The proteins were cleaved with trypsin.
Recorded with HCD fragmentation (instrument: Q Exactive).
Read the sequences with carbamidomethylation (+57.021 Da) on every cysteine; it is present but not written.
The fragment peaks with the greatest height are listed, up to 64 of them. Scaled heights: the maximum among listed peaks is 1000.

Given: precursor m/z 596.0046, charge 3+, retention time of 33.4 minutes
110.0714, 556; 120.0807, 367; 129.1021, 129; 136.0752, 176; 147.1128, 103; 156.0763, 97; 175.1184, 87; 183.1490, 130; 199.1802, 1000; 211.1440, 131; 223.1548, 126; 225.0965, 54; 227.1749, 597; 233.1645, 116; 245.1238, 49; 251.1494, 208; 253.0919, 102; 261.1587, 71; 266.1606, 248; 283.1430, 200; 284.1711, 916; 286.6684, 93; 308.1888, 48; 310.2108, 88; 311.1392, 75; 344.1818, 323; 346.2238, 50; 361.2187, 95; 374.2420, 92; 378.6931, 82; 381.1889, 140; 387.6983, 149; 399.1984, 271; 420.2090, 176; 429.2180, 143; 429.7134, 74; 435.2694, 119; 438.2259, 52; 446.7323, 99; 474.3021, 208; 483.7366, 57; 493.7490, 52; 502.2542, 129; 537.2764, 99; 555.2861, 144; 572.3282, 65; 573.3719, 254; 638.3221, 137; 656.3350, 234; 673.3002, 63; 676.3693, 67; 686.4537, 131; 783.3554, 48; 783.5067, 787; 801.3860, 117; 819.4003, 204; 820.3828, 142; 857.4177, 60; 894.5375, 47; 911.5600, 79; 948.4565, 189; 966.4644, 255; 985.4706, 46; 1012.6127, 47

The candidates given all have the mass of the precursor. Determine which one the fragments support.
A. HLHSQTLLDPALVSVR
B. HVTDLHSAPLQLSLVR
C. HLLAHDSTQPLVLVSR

Option: C; peptide: HLLAHDSTQPLVLVSR.

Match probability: 0.99
Annotated peaks: 783.51 (y_7), 110.07 (Imm-H), 344.18 (b_6^2), 573.37 (y_5), 251.15 (b_2), 474.30 (y_4), 387.70 (b_7^2), 429.22 (b_8-18^2), 686.45 (y_6), 502.25 (b_9^2), 223.15 (a_2), 435.27 (b_4), 361.22 (y_3), 286.67 (b_5^2), 310.21 (internal PLV), 175.12 (y_1), 378.69 (b_7-18^2), 911.56 (y_8), 676.37 (y_12^2), 572.33 (b_5), 857.42 (b_8-18), 438.23 (b_8^2), 346.22 (b_3-18), 245.12 (y_2-17), 894.54 (y_8-17), 1012.61 (y_9)